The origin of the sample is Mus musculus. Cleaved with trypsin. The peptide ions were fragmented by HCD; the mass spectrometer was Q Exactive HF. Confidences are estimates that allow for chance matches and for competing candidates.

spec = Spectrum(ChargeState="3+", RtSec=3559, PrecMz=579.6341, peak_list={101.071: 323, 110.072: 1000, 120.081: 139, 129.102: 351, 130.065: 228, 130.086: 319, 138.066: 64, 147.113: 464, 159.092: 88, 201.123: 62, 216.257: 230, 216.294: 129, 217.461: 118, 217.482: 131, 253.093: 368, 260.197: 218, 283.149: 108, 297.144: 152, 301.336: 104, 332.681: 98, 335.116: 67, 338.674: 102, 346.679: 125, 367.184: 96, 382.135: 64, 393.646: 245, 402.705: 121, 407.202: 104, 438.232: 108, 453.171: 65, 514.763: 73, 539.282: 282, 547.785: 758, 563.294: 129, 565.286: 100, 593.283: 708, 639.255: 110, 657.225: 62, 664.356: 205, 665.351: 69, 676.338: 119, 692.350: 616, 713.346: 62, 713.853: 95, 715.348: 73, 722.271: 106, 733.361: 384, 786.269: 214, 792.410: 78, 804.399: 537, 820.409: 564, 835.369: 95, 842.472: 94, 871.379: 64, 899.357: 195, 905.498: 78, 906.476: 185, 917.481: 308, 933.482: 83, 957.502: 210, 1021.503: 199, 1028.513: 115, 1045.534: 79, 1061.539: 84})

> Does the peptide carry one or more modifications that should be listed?
No, there is none to report.

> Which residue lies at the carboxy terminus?
Lysine (K).

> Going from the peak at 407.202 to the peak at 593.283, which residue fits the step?
Delta = 186.081; match: tryptophan (W) (residue mass 186.079).

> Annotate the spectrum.
- y1, 147.113
- y4, 438.232
- y5, 539.282
- y6, 676.338
- y6(2+), 338.674
- y7, 733.361
- y7(2+), 367.184
- y8, 804.399
- y8(2+), 402.705
- y9, 917.481
- y10, 1045.534
- b3, 407.202
- b4, 593.283
- b4(2+), 297.144
- b5, 692.350
- b5(2+), 346.679
- b6, 820.409
- b7, 933.482
- b9, 1061.539
- y1-18, 129.102
- y1-17, 130.086
- y7-18, 715.348
- y10-17, 1028.513
- y10-17(2+), 514.763
- b13-18(2+), 713.346
- b13-17(2+), 713.853
- a4, 565.286
- a5, 664.356
- a6, 792.410
- a7, 905.498
- imm. Q, 101.071
- imm. H, 110.072
- imm. F, 120.081
- imm. W, 159.092

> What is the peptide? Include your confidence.
RYSWVQLAGHTGSFK
Match probability: 99%
Likely also present: HDEAWM(ox)ILK (2+, m/z 579.78): b2 253.093, y2 260.197, b3 382.135, b4 453.171, b5 639.255, y7 906.476, y8 1021.503